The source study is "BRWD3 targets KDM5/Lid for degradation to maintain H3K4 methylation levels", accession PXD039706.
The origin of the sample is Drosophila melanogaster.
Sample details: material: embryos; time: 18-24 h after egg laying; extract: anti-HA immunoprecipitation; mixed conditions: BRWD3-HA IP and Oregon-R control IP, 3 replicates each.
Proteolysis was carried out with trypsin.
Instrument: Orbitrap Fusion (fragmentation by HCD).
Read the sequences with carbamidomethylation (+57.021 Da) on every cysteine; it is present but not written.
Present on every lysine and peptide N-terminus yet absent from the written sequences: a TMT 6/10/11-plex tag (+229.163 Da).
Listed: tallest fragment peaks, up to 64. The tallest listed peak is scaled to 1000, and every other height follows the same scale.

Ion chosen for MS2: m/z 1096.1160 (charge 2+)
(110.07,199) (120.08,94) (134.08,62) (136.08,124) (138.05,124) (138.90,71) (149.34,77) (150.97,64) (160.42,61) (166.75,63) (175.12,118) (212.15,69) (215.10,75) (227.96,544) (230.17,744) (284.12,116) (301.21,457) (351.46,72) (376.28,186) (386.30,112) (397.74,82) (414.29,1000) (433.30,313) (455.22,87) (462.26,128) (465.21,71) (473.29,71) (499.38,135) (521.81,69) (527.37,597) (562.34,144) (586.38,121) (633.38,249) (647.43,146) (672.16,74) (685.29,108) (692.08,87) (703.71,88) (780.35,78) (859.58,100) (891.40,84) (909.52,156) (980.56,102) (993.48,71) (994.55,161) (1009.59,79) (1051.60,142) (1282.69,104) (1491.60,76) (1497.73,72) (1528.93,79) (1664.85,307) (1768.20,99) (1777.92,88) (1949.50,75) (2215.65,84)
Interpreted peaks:
- y(1)+ +K, 376.28
- y(2)+ +G, 433.30
- y(3)+ +E, 562.34
- y(4)+ +A, 633.38
- y(6)+ +YI, 909.52
- y(7)+ +A, 980.56
- y(8)+ +A, 1051.60
- y(15)+, 1664.85
- b(1)+ +A, 301.21
- b(2)+ +L, 414.29
- b(3)+ +L, 527.37
- b(9)+, 1009.59
- b(12)+ +MAA, 1282.69
- a(2)+, 386.30
- a(3)+, 499.38
- PGE internal, 284.12
- immonium Y, 136.08
- cleaved tag, 230.17
Peptide matches:
#1 ALLPGEGAAMAAYIAEGK 99%
Molecular formula: C93[13C]8H165N21[15N]2O28S
Calculated monoisotopic mass: 2190.2124 Da
Matched intensity: 57%
Backbone bonds with an ion: 11 of 17
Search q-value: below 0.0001
Protein's organism: Drosophila melanogaster
Precursor neutral mass: 2190.217 Da
Order not shown by the fragments: P4-A9, Y13-I14